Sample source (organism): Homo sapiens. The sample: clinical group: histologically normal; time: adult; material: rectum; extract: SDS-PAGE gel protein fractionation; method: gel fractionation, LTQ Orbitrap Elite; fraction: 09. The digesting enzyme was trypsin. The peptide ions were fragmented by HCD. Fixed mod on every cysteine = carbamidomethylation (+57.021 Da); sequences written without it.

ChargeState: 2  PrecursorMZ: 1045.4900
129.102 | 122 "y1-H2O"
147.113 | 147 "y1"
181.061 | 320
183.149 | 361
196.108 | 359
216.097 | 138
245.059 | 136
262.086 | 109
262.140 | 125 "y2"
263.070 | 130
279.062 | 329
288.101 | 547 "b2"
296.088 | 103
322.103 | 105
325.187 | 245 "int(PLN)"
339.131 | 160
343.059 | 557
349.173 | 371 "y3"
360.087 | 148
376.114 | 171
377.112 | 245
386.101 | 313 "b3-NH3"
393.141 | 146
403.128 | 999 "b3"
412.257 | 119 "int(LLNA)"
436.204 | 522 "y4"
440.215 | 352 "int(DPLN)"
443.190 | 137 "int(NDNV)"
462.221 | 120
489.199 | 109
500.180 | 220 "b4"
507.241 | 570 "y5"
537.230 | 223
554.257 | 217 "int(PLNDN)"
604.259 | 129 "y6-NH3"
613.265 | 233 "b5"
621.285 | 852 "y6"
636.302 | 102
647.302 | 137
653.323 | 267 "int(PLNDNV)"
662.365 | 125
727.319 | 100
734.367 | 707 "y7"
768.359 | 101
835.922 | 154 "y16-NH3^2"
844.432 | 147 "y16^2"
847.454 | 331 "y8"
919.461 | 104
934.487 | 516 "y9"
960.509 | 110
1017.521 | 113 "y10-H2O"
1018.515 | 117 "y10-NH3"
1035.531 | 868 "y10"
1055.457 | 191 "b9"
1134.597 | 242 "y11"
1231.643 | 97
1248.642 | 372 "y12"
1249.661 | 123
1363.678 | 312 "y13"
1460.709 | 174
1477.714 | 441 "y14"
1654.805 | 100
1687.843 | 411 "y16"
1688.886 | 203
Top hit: (ac)-NMDPLNDNVTSLLNASSDK
Confidence in the match: 0.99
Also possible: nothing close
Modified residues: acetylation on the N-terminus
Formula: C85H140N24O35S
Monoisotopic mass: 2088.9634 Da
Share of listed intensity explained: 68%
Cleavages seen: 17 of 18
Source protein: Myosin-11 (MYH11, P35749)
Residues: 595-613
Measured neutral mass: 2088.965 Da
Order not fixed by the main ion series: N1-M2